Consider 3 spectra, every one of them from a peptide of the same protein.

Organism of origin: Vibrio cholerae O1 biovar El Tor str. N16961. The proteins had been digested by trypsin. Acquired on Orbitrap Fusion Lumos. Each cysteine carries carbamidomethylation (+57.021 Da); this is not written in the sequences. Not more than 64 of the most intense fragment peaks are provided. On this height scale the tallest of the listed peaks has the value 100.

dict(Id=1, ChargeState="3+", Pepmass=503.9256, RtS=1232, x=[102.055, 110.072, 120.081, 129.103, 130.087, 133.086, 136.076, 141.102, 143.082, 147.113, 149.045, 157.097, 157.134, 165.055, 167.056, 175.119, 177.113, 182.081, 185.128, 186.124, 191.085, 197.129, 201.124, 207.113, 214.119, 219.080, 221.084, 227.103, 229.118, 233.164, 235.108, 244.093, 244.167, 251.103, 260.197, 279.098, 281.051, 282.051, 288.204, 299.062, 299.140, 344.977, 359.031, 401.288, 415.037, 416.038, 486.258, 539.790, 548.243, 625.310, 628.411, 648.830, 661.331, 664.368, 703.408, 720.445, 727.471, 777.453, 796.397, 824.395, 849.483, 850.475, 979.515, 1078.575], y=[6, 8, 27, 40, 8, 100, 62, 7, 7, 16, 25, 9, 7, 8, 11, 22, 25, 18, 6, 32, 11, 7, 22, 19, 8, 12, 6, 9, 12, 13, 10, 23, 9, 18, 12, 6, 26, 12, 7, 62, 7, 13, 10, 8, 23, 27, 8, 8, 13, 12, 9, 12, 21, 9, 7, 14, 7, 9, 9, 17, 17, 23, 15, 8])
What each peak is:
147.113  y(1)
703.408  y(6)
850.475  y(7)
979.515  y(8)
1078.575  y(9)
539.790  y(9)^2
648.830  y(11)^2
214.119  b(2)
129.103  y(1)-H2O
130.087  y(1)-NH3
186.124  a(2)
102.055  imm. E
120.081  imm. F
Candidate: NVSMVEFELAKDK, almost certain, 99%

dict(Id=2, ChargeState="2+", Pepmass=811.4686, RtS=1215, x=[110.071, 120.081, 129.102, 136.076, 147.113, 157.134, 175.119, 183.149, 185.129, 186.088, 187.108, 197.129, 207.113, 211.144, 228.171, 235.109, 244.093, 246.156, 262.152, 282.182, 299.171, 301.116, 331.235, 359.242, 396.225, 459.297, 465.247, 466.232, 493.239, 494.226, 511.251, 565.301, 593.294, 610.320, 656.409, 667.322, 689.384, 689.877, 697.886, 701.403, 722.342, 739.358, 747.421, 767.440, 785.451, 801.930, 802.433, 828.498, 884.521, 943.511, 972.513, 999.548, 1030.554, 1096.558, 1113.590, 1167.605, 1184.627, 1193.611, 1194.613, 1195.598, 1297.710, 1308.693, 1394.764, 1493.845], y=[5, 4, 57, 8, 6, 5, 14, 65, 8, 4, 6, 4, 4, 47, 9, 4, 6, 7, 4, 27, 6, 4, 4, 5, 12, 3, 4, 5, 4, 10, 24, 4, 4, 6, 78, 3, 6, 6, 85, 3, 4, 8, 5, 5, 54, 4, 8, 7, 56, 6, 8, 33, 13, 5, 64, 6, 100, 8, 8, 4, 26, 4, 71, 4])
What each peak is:
175.119  y(1)
246.156  y(2)
359.242  y(3)
656.409  y(6)
785.451  y(7)
884.521  y(8)
999.548  y(9)
1113.590  y(10)
1184.627  y(11)
1297.710  y(12)
1394.764  y(13)
697.886  y(13)^2
1493.845  y(14)
747.421  y(14)^2
228.171  b(2)
767.440  y(7)-H2O
1096.558  y(10)-NH3
1167.605  y(11)-NH3
211.144  b(2)-NH3
157.134  internal LA-CO
185.129  internal LA
186.088  internal AN
197.129  internal VP
282.182  internal PLA
299.171  internal LAN
301.116  internal AND
396.225  internal PLAN
511.251  internal PLAND
610.320  internal PLANDV
Candidate: KVPLANDVEPSLIAR, almost certain, 99%

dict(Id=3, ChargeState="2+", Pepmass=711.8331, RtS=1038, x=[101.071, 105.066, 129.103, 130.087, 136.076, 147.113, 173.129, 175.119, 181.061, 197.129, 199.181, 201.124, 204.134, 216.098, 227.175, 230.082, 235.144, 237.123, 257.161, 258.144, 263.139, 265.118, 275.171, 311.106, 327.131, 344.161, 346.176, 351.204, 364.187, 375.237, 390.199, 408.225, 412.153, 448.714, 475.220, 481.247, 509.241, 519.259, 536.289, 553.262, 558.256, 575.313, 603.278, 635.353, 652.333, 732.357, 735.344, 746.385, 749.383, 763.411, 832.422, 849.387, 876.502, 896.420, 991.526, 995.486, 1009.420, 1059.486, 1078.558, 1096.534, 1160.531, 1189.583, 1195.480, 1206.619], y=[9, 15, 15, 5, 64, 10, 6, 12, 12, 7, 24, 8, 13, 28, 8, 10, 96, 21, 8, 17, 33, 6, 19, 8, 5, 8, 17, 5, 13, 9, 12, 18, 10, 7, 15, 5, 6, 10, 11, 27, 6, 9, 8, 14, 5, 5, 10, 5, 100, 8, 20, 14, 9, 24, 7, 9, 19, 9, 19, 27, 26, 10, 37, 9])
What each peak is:
147.113  y(1)
275.171  y(2)
390.199  y(3)
553.262  y(4)
652.333  y(5)
749.383  y(6)
896.420  y(7)
448.714  y(7)^2
1059.486  y(8)
1160.531  y(9)
263.139  b(2)
364.187  b(3)
129.103  y(1)-H2O
130.087  y(1)-NH3
257.161  y(2)-H2O
258.144  y(2)-NH3
732.357  y(6)-NH3
832.422  y(7)-CH4SO
995.486  y(8)-CH4SO
1096.534  y(9)-CH4SO
346.176  b(3)-H2O
509.241  b(4)-H2O
235.144  a(2)
173.129  internal VT-CO
197.129  internal PV
201.124  internal VT
237.123  internal TY-CO
265.118  internal TY
311.106  internal YM(+15.99)
412.153  internal TYM(+15.99)
475.220  internal PVYD
603.278  internal PVYDQ
101.071  imm. Q
136.076  imm. Y
Candidate: YVTYM(+15.99)PVYDQK, almost certain, 99%

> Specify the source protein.
ATP-dependent zinc metalloprotease FtsH (ftsH, Q9KU86).

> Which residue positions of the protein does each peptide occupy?
YVTYMPVYDQK (70-80), KVPLANDVEPSLIAR (341-355), NVSMVEFELAKDK (383-395).

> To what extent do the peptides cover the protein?
Residue count: 39 covered of 651 total (6%).